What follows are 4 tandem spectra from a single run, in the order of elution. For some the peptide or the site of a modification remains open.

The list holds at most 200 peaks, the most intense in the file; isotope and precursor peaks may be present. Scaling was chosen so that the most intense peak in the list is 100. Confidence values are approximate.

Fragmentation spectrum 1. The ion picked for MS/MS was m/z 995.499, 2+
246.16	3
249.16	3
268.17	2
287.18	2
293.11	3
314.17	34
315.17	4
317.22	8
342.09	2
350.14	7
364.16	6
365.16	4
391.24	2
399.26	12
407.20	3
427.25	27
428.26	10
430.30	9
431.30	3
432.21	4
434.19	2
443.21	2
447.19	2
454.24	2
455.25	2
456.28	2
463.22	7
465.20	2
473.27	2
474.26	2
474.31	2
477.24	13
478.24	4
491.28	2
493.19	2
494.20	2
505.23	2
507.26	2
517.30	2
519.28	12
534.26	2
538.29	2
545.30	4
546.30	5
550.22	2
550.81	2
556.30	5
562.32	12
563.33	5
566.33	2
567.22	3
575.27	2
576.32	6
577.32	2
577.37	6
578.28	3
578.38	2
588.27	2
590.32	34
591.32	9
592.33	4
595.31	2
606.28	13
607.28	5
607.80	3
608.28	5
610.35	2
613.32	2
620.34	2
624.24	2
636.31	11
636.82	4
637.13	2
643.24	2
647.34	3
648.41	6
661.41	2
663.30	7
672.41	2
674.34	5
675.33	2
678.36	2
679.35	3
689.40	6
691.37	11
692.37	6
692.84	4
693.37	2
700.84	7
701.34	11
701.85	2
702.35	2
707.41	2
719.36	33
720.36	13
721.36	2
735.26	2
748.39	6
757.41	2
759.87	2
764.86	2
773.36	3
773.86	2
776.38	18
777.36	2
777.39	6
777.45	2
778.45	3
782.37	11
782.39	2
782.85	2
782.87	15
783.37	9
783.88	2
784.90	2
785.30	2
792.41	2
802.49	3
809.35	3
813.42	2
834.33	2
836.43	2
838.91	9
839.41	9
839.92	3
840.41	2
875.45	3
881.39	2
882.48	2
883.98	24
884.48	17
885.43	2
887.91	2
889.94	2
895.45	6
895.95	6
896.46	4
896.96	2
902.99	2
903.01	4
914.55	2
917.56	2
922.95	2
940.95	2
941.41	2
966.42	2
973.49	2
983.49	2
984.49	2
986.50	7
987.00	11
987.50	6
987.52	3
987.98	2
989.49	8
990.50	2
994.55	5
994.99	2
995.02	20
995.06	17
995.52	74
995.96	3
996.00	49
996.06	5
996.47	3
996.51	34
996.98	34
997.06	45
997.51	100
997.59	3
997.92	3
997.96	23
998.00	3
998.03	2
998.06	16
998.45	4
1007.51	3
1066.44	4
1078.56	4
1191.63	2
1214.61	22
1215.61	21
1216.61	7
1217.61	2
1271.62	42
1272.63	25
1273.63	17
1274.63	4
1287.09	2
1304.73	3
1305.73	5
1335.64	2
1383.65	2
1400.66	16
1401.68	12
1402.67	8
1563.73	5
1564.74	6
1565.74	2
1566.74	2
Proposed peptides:
- AELLYEGPQD[Dehydrated]DEAFLGIK [tentative, 60%]
- AELLYEGPQDD[Dehydrated]EAFLGIK [doubtful, 25%]
- something else [doubtful, 15%]
Annotated peaks (top candidate):
b3: 314.17
b3 M+1: 315.17
y3: 317.22
internal-D[Dehydrated]DE: 342.09
internal-YEG: 350.14
a4: 399.26
b4: 427.25
b4 M+1: 428.26
y4: 430.30
y4 M+1: 431.30
internal-YEGP: 447.19
internal-ELLY: 519.28
y5: 577.37
b5: 590.32
b5 M+1: 591.32
b5 M+2: 592.33
y11^2+: 607.80
y12^2+: 636.31
y12^2+ M+1: 636.82
y6: 648.41
a6: 691.37
a6 M+1: 692.37
a6 M+2: 693.37
y13^2+: 700.84
b6-18: 701.34
b6-18 M+1: 702.35
b6: 719.36
b6 M+1: 720.36
a7: 748.39
y14-18^2+: 773.36
y14-18^2+ M+1: 773.86
b7: 776.38
b7 M+1: 777.39
y7: 777.45
y14^2+: 782.37
y14^2+ M+1: 782.87
y14^2+ M+2: 783.37
y15^2+: 838.91
y15^2+ M+1: 839.41
y8-17: 875.45
y16^2+: 895.45
y16^2+ M+1: 895.95
b9-18: 983.49
b9-18 M+1: 984.49
precursor-18^2+: 986.50
precursor-18^2+ M+1: 987.00
precursor-18^2+ M+2: 987.50
y9: 989.49
y9 M+1: 990.50
y11: 1214.61
y11 M+1: 1215.61
y11 M+2: 1216.61
y11 M+3: 1217.61
y12: 1271.62
y12 M+1: 1272.63
y12 M+2: 1273.63
y12 M+3: 1274.63
y13-17: 1383.65
y13: 1400.66
y13 M+1: 1401.68
y13 M+2: 1402.67
y14: 1563.73
y14 M+1: 1564.74
y14 M+2: 1565.74
y14 M+3: 1566.74

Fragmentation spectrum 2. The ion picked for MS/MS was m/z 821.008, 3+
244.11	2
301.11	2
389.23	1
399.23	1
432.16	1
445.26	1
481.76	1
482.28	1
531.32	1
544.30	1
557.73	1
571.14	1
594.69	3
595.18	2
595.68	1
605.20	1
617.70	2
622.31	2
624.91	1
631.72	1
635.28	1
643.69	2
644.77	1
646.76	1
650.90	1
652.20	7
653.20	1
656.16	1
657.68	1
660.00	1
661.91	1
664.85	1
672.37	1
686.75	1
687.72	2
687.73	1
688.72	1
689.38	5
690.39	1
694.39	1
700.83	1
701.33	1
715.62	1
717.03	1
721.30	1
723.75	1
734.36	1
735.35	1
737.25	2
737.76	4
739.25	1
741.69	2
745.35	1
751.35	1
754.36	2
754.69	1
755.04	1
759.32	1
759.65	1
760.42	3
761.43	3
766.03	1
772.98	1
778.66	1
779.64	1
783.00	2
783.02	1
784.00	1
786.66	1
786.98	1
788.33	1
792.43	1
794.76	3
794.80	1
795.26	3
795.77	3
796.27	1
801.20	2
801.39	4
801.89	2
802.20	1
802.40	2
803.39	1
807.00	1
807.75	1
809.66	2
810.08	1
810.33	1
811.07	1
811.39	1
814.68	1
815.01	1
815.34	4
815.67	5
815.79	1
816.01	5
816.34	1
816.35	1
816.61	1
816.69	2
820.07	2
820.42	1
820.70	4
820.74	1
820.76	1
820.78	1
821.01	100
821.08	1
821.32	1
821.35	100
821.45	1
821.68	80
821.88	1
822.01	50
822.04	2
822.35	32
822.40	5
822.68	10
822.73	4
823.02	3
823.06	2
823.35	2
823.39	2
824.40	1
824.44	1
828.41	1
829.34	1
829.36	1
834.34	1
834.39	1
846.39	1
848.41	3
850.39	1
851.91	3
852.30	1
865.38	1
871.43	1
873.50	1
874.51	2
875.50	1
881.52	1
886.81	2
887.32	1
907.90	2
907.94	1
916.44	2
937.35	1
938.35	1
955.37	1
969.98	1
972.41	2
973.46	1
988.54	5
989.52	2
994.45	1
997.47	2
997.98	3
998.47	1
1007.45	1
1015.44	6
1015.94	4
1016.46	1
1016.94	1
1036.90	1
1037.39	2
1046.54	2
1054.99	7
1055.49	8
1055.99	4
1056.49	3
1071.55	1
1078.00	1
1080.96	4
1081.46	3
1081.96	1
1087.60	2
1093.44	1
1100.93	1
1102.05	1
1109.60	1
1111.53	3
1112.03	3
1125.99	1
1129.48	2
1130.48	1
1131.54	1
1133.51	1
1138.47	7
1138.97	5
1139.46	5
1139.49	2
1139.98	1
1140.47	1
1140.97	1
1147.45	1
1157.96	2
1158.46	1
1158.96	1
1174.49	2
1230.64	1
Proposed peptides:
- NADMSEDMQQDAVDIATQALEK + a calcium ion in place of two protons (+37.947 Da) (site open) [tentative, 40%]
- something else [tentative, 60%]
Annotated peaks:
b3: 301.11
y3: 389.23
b4: 432.16
y10^2+: 544.30
y6: 689.38
y20^3+: 759.32
y20^3+ M+1: 759.65
y7: 760.42
b7: 801.20
b7 M+1: 802.20
precursor-18^3+: 815.01
precursor-17^3+: 815.34
precursor-17^3+ M+1: 815.67
precursor-17^3+ M+2: 816.01
precursor-17^3+ M+3: 816.34
precursor^3+: 821.01
precursor^3+ M+1: 821.35
precursor^3+ M+2: 821.68
precursor^3+ M+3: 822.01
y8: 873.50
y9: 988.54
y18^2+: 1015.44
y18^2+ M+1: 1015.94
y19^2+: 1080.96
y19^2+ M+1: 1081.46
y19^2+ M+2: 1081.96
y10: 1087.60
y20-18^2+: 1129.48
y20^2+: 1138.47
y20^2+ M+1: 1138.97
y20^2+ M+2: 1139.46

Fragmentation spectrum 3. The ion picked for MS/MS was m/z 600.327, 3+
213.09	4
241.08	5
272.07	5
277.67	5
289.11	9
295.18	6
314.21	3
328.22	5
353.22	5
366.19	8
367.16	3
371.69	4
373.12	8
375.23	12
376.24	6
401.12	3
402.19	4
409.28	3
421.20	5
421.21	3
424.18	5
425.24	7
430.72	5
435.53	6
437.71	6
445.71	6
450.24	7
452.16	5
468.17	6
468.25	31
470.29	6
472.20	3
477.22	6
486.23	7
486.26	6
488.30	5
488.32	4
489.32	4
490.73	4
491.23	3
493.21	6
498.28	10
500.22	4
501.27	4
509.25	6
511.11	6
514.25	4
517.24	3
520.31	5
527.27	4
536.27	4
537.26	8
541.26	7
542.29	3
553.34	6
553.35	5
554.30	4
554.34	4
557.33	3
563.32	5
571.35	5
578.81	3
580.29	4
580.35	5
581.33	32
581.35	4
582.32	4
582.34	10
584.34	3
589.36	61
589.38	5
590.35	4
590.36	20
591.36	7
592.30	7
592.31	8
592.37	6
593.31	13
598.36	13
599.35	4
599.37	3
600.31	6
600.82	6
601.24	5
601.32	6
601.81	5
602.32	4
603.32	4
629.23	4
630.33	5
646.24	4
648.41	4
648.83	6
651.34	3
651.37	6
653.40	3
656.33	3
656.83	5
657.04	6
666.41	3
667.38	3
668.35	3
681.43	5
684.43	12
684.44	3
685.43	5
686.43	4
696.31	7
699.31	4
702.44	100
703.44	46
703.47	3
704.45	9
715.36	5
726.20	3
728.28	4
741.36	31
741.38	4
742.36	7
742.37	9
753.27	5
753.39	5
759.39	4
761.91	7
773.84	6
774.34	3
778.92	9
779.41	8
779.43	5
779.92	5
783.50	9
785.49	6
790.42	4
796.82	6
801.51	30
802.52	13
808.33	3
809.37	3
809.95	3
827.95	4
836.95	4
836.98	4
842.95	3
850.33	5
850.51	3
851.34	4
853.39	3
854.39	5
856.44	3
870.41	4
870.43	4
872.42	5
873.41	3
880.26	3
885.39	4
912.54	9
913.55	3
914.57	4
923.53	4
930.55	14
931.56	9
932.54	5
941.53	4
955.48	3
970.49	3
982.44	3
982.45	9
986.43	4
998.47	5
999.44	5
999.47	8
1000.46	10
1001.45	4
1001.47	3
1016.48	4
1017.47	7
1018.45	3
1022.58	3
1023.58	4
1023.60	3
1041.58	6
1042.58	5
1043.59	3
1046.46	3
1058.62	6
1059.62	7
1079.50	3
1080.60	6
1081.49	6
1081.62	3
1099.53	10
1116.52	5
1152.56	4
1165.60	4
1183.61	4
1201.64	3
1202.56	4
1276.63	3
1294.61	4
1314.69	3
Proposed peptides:
- ELKD[Dehydrated]IC[Carbamidomethyl]QEVLTLLDK [leaning, 80%]
- E[Dehydrated]LKDIC[Carbamidomethyl]QEVLTLLDK [doubtful, 5%]
- something else [doubtful, 15%]
Annotated peaks (top candidate):
y5^2+: 295.18
internal-VLT: 314.21
internal-LTL: 328.22
b3-18: 353.22
b4-18: 450.24
b4: 468.25
y4-18: 470.29
y4: 488.30
b8-18^2+: 490.73
b8-17^2+: 491.23
a5: 553.34
a5 M+1: 554.34
b5-18: 563.32
y5-18: 571.35
b5: 581.33
b5 M+1: 582.34
y5: 589.36
y5 M+1: 590.36
y5 M+2: 591.36
b11^2+: 656.33
y6-18: 684.43
y6-18 M+1: 685.43
y6: 702.44
y6 M+1: 703.44
y6 M+2: 704.45
b6: 741.36
b6 M+1: 742.36
y13^2+: 778.92
y7-18: 783.50
y7: 801.51
y7 M+1: 802.52
y8-18: 912.54
y8-18 M+1: 913.55
y8: 930.55
y8 M+1: 931.56
b8: 998.47
y9-17: 1041.58
y9-17 M+1: 1042.58
y9-17 M+2: 1043.59
y11-17: 1314.69

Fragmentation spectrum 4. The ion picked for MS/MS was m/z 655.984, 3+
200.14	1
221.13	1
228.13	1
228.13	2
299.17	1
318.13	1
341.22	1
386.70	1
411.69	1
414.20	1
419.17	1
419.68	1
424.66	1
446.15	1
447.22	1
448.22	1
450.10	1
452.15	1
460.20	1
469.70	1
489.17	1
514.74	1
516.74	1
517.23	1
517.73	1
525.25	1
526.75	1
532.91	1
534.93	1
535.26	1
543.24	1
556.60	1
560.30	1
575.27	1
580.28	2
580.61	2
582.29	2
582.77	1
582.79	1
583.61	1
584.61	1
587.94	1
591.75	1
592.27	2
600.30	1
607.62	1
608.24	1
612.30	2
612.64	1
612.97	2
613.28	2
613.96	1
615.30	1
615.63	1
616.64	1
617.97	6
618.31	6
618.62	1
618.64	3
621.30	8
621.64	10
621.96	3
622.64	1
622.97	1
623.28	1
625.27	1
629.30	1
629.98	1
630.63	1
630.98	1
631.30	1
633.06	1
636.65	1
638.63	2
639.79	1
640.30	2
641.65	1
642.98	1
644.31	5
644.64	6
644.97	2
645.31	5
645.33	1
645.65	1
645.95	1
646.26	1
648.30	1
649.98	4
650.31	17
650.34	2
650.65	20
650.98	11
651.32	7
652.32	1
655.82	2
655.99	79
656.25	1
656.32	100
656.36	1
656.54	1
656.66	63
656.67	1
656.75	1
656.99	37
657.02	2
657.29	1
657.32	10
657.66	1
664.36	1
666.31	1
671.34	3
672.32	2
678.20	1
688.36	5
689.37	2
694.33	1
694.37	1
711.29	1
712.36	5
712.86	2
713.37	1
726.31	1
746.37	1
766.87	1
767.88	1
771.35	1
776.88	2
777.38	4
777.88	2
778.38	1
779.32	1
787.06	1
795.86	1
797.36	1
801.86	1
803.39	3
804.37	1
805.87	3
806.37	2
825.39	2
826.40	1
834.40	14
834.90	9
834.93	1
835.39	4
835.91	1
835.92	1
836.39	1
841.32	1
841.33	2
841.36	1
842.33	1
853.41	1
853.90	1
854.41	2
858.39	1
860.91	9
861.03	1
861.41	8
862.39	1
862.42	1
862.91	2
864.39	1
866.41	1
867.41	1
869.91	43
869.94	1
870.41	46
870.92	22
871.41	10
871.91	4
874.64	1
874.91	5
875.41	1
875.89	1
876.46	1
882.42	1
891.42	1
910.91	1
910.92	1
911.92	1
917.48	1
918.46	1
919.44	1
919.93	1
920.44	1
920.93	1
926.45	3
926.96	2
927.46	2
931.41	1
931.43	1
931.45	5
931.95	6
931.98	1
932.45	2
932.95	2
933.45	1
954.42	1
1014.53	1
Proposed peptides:
- NLADEIKDLIDQLGEGGK, carrying a calcium ion in place of two protons (+37.947 Da) at an undetermined site [fairly confident, 90%]
Annotated peaks:
a2: 200.14
b2: 228.13
b3: 299.17
b4: 414.20
y5: 447.22
y5 M+1: 448.22
y10-18^2+: 525.25
b5: 543.24
y15^3+: 556.60
y6: 560.30
y16^3+: 580.28
y16^3+ M+1: 580.61
y11-18^2+: 582.77
y17^3+: 617.97
y17^3+ M+1: 618.31
y17^3+ M+2: 618.64
b11^2+: 639.79
precursor-18^3+: 649.98
precursor-17^3+: 650.31
precursor-17^3+ M+1: 650.65
precursor-17^3+ M+2: 650.98
precursor-17^3+ M+3: 651.32
precursor^3+: 655.99
precursor^3+ M+1: 656.32
precursor^3+ M+2: 656.66
precursor^3+ M+3: 656.99
y7-17: 671.34
y7: 688.36
y7 M+1: 689.37
y13^2+: 712.36
y13^2+ M+1: 712.86
y13^2+ M+2: 713.37
y14-18^2+: 767.88
y14^2+: 776.88
y14^2+ M+1: 777.38
y14^2+ M+2: 777.88
y14^2+ M+3: 778.38
y15-18^2+: 825.39
y15^2+: 834.40
y15^2+ M+1: 834.90
y15^2+ M+2: 835.39
y8: 841.33
y8 M+1: 842.33
b15^2+: 853.41
y16-18^2+: 860.91
y16-18^2+ M+1: 861.41
y16^2+: 869.91
y16^2+ M+1: 870.41
y16^2+ M+2: 870.92
b8-17: 882.42
y17^2+: 926.45
y17^2+ M+1: 926.96
y17^2+ M+2: 927.46
y9: 954.42

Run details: Sample: Adineta vaga. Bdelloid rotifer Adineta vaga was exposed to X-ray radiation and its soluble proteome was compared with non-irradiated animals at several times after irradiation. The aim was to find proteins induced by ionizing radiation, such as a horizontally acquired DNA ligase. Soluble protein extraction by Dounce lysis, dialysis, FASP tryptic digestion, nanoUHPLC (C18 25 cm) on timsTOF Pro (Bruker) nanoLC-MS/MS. Sample details: material: whole animal soluble protein extract. The digest was prepared with trypsin. The mass spectrometer used for acquisition was timsTOF Pro.